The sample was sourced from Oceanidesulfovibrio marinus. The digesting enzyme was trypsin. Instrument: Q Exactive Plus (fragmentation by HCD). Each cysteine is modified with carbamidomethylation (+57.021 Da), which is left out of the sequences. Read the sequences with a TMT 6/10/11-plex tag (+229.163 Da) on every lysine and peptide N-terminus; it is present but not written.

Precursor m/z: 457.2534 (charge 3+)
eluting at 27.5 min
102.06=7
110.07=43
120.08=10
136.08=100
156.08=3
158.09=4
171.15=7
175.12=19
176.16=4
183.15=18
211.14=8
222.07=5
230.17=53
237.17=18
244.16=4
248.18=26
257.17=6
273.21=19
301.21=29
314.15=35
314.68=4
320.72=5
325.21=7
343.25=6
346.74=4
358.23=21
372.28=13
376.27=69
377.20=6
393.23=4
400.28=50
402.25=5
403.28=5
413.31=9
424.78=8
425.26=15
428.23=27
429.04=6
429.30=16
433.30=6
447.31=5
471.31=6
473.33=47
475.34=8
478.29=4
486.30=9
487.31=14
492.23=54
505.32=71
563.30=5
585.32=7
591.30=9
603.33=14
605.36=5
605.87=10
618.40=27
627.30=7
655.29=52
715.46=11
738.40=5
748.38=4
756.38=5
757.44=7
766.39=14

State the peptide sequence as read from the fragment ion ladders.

With a charge of 3+, the precursor at m/z 457.2534 amounts to 1368.738 Da as a neutral molecule.

y-ion ladder, read starting at the C-terminus, from H2O plus a proton (19.018):
y1 376.27: +357.25 = K(+229.16)
y2 505.32: +129.05 = E
y3 618.40: +113.08 = L/I
y4 715.46: +97.06 = P
Taking the last y ion from MH+ leaves 654.29 = an unread stretch

Starting from a proton (1.007), the b series reads from the N-terminus:
b1 377.20: +376.19 = M(+15.99) with the terminal +229.16
b2 492.23: +115.03 = D
b3 655.29: +163.06 = Y

The spectrum matches M[Oxidation]DYPLEK, whose calculated mass is 1368.736 Da. Telling L from I takes more than these masses.

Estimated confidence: 99%
Explained peaks:
136.08 imm. Y
505.32 y2
376.27 y1
492.23 b2
230.17 tag ion
655.29 b3
428.23 b2-CH4SO
618.40 y3
358.23 y4^2
487.31 y2-H2O
715.46 y4
591.30 b3-CH4SO
627.30 a3
102.06 imm. E
377.20 b1
244.16 y2-H2O^2